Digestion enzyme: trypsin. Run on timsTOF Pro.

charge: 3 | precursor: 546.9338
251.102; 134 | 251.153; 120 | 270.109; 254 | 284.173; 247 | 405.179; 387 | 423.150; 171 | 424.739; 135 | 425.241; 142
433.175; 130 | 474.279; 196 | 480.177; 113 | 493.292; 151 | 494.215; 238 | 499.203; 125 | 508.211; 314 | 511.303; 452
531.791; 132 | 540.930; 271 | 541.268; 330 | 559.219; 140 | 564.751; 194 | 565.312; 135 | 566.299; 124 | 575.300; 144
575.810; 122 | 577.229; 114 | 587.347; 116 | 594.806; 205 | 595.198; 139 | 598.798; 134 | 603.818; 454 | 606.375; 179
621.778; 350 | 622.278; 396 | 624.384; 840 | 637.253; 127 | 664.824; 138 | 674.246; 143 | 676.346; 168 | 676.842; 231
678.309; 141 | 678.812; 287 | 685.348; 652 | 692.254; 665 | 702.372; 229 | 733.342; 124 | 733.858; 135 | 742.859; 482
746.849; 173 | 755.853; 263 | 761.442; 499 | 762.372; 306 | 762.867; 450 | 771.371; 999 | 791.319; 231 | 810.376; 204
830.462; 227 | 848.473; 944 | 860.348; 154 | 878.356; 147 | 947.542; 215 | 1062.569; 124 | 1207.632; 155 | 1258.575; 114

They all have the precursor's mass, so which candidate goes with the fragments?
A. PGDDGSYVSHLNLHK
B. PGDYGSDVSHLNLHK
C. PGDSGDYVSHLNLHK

B fits best.

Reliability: firm
Marked peaks: 251.15 = internal HL, 270.11 = b3, 284.17 = y2, 405.18 = a4, 423.15 = internal DYGS, 424.74 = y7 2+, 425.24 = y7 2+ iso1, 433.18 = b4, 474.28 = y8 2+, 493.29 = y4-H2O, 499.20 = b10-H2O 2+, 508.21 = b10 2+, 511.30 = y4, 531.79 = y9 2+, 540.93 = parent-H2O 3+, 541.27 = parent-NH3 3+, 559.22 = b6-H2O, 564.75 = b11 2+, 566.30 = y10-H2O 2+, 575.30 = y10 2+, 577.23 = b6, 594.81 = y11-H2O 2+, 603.82 = y11 2+, 621.78 = b12 2+, 622.28 = b12 2+ iso1, 624.38 = y5, 674.25 = b7-H2O, 676.35 = y12-H2O 2+, 676.84 = y12-NH3 2+, 678.31 = b13 2+, 685.35 = y12 2+, 692.25 = b7, 733.86 = y13-H2O 2+, 742.86 = y13 2+, 746.85 = b14 2+, 761.44 = y6, 762.37 = y14-H2O 2+, 762.87 = y14-NH3 2+, 771.37 = y14 2+, 791.32 = b8, 830.46 = y7-H2O, 848.47 = y7, 860.35 = b9-H2O, 878.36 = b9, 947.54 = y8, 1062.57 = y9